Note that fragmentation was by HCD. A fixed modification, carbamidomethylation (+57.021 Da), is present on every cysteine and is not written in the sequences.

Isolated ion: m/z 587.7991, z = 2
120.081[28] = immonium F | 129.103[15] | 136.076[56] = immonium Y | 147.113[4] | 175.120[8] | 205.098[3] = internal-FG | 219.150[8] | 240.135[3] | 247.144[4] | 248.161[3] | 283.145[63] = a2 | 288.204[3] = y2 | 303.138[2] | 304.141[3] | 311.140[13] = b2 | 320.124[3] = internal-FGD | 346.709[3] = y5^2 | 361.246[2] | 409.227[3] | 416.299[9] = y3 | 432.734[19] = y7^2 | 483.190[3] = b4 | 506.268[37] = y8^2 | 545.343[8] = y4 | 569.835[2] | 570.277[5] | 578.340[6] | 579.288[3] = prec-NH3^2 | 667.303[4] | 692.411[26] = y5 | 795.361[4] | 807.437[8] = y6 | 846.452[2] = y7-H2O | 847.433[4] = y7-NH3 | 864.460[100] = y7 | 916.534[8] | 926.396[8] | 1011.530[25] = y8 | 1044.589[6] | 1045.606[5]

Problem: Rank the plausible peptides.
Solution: YFGDFEKRI
Assignment confidence: 0.99
Next best: none in contention

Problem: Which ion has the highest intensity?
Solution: Identity of m/z 864.460: y7 - the last 7 residues (GDFEKRI), charge 1+.